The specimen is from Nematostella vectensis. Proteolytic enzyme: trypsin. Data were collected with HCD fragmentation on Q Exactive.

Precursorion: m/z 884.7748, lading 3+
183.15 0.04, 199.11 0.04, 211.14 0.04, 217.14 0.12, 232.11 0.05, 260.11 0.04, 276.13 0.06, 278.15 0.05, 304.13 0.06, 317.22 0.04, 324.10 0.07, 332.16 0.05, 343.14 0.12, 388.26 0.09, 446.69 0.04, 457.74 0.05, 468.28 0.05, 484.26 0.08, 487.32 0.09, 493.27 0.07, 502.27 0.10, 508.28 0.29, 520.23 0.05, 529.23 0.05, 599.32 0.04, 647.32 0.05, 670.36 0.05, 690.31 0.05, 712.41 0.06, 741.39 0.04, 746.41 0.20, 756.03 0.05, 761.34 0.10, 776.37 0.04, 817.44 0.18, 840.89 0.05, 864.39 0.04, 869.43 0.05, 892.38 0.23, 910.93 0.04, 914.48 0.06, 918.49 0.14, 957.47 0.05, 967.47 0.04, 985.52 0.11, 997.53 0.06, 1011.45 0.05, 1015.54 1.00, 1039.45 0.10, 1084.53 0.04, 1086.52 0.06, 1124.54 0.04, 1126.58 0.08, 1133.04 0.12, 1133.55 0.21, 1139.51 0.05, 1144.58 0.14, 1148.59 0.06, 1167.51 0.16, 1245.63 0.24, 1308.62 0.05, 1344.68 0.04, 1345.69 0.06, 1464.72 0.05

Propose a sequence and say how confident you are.
MIKEPIMAAYC(+57.02)VTEPTAGSDVAGIK
Reliability: very high

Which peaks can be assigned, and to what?
- internal-PI-CO, 183.15
- internal-PT, 199.11
- internal-PI, 211.14
- a2, 217.14
- internal-C(+57.02)V-CO, 232.11
- internal-C(+57.02)V, 260.11
- y3, 317.22
- internal-YC(+57.02), 324.10
- y4, 388.26
- b8(2+), 457.74
- internal-IKEP, 468.28
- b4-H2O, 484.26
- y5, 487.32
- b9(2+), 493.27
- b4, 502.27
- y11(2+), 508.28
- internal-PTAGSD, 529.23
- b5, 599.32
- internal-PIMAAY, 647.32
- b6, 712.41
- y8, 746.41
- y9, 817.44
- b8, 914.48
- y10, 918.49
- b9, 985.52
- y11-H2O, 997.53
- y11, 1015.54
- y12-H2O, 1126.58
- b21(2+), 1133.04
- b21(2+) M+1, 1133.55
- y12, 1144.58
- b10, 1148.59
- y13, 1245.63
- b11, 1308.62

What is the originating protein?
Medium-chain specific acyl-CoA dehydrogenase, mitochondrial (NEMVEDRAFT_v1g125111, A7SNP7), residues 118 to 142.